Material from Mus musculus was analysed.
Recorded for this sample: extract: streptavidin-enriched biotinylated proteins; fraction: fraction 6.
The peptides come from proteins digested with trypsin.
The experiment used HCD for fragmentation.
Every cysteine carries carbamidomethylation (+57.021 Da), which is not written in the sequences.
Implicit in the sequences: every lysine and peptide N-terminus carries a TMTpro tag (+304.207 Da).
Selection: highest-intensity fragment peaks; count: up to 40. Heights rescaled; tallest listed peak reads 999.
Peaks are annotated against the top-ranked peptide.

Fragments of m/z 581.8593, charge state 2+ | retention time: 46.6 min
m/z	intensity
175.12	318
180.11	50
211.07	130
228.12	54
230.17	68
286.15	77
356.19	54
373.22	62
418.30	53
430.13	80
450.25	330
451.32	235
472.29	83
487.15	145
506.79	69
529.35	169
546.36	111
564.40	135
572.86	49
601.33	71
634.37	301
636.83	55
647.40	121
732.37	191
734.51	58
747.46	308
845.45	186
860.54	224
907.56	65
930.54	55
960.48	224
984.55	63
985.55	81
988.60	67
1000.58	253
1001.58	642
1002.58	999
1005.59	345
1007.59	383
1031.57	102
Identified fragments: 175.12 y_1 +R; 529.35 y_4 +ILQ; 634.37 b_3 +SLE; 747.46 b_4 +I; 860.54 b_5 +L; 988.60 b_6 +Q; 286.15 y_2-17; 572.86 parent-18(2+)
Candidate: SLEILQR
Chance of being right: 90%
Modifications: only the fixed ones
Precursor mass error: -0.1 ppm
Matched intensity: 21%
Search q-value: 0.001
From protein: Unconventional myosin-IXa (Myo9a, Q8C170)
Species: Mus musculus
Precursor neutral mass: 1161.704 Da
Stretches of unproven order: S1-E3